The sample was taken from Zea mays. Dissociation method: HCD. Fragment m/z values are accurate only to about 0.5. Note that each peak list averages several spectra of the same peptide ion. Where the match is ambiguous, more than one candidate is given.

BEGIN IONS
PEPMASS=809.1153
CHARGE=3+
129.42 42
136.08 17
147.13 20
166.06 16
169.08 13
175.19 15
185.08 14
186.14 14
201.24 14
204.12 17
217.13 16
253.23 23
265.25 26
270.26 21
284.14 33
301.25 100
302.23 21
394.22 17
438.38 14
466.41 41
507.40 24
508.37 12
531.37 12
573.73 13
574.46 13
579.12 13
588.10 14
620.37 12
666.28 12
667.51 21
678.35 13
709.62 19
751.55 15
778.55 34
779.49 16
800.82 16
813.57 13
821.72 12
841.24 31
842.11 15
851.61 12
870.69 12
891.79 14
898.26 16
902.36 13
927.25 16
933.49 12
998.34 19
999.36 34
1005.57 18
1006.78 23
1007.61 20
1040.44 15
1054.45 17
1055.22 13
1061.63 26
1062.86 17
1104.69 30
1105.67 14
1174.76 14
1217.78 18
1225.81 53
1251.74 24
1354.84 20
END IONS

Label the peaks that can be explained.
y3+ = 301.25, b4+ = 466.41, b7+ = 778.55, b15++ = 841.24, b10+ = 1061.63, y11+ = 1251.74, b2-NH3+ = 253.23, b18++ = 1006.78, b2+ = 270.26, y1+ = 147.13, y9+ = 1007.61, y2+ = 204.12, b7+ isotope = 779.49, b11++ = 588.10, y2-H2O+ = 186.14, b8++ or a4+ = 438.38, b11+ = 1174.76, b11-H2O++ = 579.12, b10++ = 531.37

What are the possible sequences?
LRPVPSKPADLPFFDLMSIPGK (prob. 99%)

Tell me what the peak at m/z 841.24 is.
m/z 841.24 is labelled b15++, which refers to the first 15 residues (LRPVPSKPADLPFFD), charge 2+.

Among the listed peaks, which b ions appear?
b2, b4, b7, b10, b11, b15 and b18.

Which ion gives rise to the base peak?
The ion observed at m/z 301.25 is y3+. It represents the last 3 residues (PGK), charge 1+.

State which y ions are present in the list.
y1, y2, y3, y9 and y11.